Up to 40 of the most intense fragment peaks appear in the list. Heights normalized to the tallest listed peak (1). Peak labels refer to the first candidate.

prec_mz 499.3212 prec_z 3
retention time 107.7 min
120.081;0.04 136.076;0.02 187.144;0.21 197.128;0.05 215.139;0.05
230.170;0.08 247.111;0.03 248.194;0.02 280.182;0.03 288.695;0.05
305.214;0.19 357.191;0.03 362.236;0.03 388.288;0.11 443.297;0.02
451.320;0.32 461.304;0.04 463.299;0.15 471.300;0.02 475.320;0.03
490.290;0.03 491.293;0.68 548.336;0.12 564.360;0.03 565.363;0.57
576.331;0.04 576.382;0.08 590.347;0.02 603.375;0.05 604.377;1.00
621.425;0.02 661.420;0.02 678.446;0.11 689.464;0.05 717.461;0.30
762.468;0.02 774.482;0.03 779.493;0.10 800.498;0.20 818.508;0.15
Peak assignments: 451.32: y1 +K[TMTpro] | 565.36: y2 +N | 678.45: y3 +L | 779.49: y4 +T | 491.29: b1 +[TMTpro]-W | 604.38: b2 +L | 717.46: b3 +I | 818.51: b4 +T | 548.34: y2-NH3 | 661.42: y3-NH3 | 762.47: y4-NH3 | 800.50: b4-H2O | 463.30: a1 | 576.38: a2 | 689.46: a3 | 187.14: int(IT-CO) | 197.13: int(IT-H2O) | 215.14: int(IT) | 305.21: cleaved tag
Best match: [TMTpro]-WLITLNK[TMTpro], probability 98%
Elemental formula: C59[13C]14H120N12[15N]4O16; Precursor error: -0.1 ppm; Matched intensity: 84%; Cleavages seen: 6 of 6; Neutral mass: 1494.942 Da

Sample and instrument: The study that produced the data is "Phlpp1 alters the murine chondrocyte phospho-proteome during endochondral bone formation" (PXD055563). The origin of the sample is Mus musculus. Sample conditions: material: chondrocytes; extract: total protein (unenriched); fraction: 06. Proteolysis was carried out with trypsin. Spectra were acquired on Orbitrap Fusion Lumos.